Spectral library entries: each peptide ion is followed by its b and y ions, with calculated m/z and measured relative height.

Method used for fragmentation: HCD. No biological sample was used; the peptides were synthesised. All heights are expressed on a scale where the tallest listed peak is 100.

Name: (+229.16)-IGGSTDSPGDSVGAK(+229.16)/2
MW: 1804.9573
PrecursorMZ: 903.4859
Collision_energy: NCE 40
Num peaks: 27
343.254 41 b1
376.276 49 y1
400.276 18 b2
447.313 19 y2
457.297 16 b3
504.334 60 y3
544.329 17 b4
603.403 15 y4
645.377 10 b5
690.435 53 y5
760.404 100 b6
805.462 7 y6
847.436 24 b7
862.483 6 y7
944.489 2 b8
959.536 29 y8
1001.510 3 b9
1046.568 20 y9
1116.537 24 b10
1161.595 3 y10
1203.569 7 b11
1262.643 2 y11
1302.637 3 b12
1359.659 3 b13
1406.696 1 y13
1430.696 1 b14
1463.718 4 y14

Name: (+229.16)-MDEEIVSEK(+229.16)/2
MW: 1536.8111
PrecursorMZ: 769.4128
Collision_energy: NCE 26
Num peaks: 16
361.211 37 b1
376.276 60 y1
476.238 100 b2
505.318 20 y2
592.350 74 y3
605.280 37 b3
691.419 52 y4
734.323 65 b4
804.503 38 y5
847.407 56 b5
933.545 35 y6
946.475 60 b6
1033.507 22 b7
1062.588 75 y7
1162.550 30 b8
1177.615 42 y8

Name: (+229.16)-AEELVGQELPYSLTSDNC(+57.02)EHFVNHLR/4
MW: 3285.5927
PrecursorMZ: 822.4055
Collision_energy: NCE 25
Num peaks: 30
175.119 2 y1
288.203 1 y2
301.207 4 b1
539.305 3 y4
559.292 3 b3
638.373 1 y5
663.312 2 y10^2
672.377 24 b4
696.990 20 y17^3
720.826 1 y11^2
734.685 4 y18^3
764.341 5 y12^2
771.445 38 b5
785.442 3 y6
814.865 10 y13^2
828.466 9 b6
871.407 5 y14^2
872.415 3 y22^3
914.923 14 y15^2
922.501 2 y7
956.525 4 b7
996.455 4 y16^2
1044.981 100 y17^2
1085.568 23 b8
1101.523 9 y18^2
1166.045 4 y19^2
1198.652 15 b9
1258.585 2 y21^2
1325.617 2 y10
1527.676 1 y12

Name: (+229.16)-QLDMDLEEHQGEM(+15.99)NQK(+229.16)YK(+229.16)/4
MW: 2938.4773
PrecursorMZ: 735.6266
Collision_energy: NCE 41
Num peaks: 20
358.229 32 b1
376.276 22 y1
448.802 6 y3^2
471.313 17 b2
512.831 11 y4^2
539.339 19 y2
569.853 16 y5^2
586.340 58 b3
670.821 10 b9^2
703.366 2 y13^3
717.380 14 b4
734.851 6 b10^2
736.403 29 y8^2
763.361 3 b11^2
800.432 3 y9^2
832.407 100 b5
945.491 24 b6
1074.534 25 b7
1203.576 25 b8
1599.856 2 y9

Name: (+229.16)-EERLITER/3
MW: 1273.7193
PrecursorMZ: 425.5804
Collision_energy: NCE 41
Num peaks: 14
175.119 100 y1
304.162 13 y2
322.682 40 b3^2
359.213 39 b1
379.224 10 b4^2
394.243 11 y6^2
405.209 57 y3
435.766 9 b5^2
458.764 20 y7^2
486.290 4 b6^2
488.255 30 b2
518.293 44 y4
631.377 31 y5
644.357 1 b3

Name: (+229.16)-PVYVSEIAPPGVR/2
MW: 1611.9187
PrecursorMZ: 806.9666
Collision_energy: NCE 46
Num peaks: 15
175.119 100 y1
327.223 4 b1
331.209 6 y3
426.291 51 b2
428.262 10 y4
525.314 46 y5
589.355 44 b3
596.352 11 y6
688.423 19 b4
709.436 17 y7
775.455 16 b5
904.498 26 b6
925.510 9 y9
1017.582 5 b7
1024.579 5 y10

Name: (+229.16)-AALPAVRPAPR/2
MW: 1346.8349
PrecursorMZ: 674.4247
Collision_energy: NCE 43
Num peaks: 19
175.119 8 y1
272.172 10 y2
301.207 58 b1
343.209 1 y3
372.244 100 b2
432.264 4 y8^2
440.262 29 y4
454.798 9 b7^2
485.328 61 b3
488.806 1 y9^2
503.324 2 b8^2
538.843 2 b9^2
582.381 3 b4
653.418 34 b5
752.487 9 b6
863.521 11 y8
976.605 3 y9
1047.642 3 y10
1076.678 2 b9

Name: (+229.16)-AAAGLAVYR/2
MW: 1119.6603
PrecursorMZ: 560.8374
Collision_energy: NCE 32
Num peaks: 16
175.119 41 y1
301.207 20 b1
338.182 2 y2
372.244 13 b2
437.251 2 y3
443.282 10 b3
500.303 15 b4
508.288 3 y4
613.387 44 b5
621.372 2 y5
678.393 14 y6
684.424 100 b6
749.430 23 y7
783.493 71 b7
820.468 45 y8
946.556 25 b8

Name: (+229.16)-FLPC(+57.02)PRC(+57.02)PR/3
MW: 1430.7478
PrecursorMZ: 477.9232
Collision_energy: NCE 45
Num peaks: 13
175.119 17 y1
272.172 15 y2
343.182 6 y5^2
377.239 100 b1
423.197 1 y6^2
432.202 12 y3
471.723 9 y7^2
490.323 85 b2
500.784 2 b6^2
528.266 7 y8^2
685.356 2 y5
747.406 3 b4
942.440 4 y7

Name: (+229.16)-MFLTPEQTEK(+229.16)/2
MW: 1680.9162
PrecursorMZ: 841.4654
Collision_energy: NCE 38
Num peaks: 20
361.211 93 b1
376.276 57 y1
480.764 4 y6^2
505.318 22 y2
508.279 100 b2
531.287 1 y7^2
606.366 27 y3
621.363 78 b3
722.411 63 b4
734.425 22 y4
819.464 8 b5
863.467 7 y5
948.506 7 b6
960.520 86 y6
1061.568 20 y7
1076.565 4 b7
1174.652 10 y8
1177.612 3 b8
1306.655 3 b9
1321.720 10 y9

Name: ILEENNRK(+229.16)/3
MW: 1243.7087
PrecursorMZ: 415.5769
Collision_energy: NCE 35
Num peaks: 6
227.175 5 b2
376.276 7 y1
380.735 9 y4^2
445.256 19 y5^2
509.778 100 y6^2
566.320 98 y7^2

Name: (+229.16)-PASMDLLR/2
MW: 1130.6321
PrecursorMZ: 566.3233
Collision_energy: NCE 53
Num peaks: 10
175.119 100 y1
288.203 8 y2
327.223 2 b1
398.260 20 b2
401.287 29 y3
485.292 29 b3
516.314 2 y4
616.333 5 b4
731.360 27 b5
805.424 1 y7

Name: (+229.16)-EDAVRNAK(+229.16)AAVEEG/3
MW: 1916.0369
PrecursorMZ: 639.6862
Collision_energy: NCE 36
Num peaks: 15
205.082 6 y2
359.213 18 b1
400.727 18 b5^2
457.748 10 b6^2
474.240 87 b2
493.267 7 b7^2
545.277 26 b3
637.357 7 y10^2
644.345 20 b4
707.414 10 b9^2
722.409 100 y12^2
742.933 21 b10^2
779.923 28 y13^2
792.467 8 b11^2
856.988 7 b12^2

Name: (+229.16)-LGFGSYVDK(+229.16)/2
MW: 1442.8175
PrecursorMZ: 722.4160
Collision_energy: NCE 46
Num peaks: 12
343.254 68 b1
376.276 100 y1
400.276 73 b2
491.303 31 y2
547.344 22 b3
590.371 11 y3
604.366 29 b4
691.398 35 b5
753.434 7 y4
840.466 10 y5
854.461 14 b6
897.488 8 y6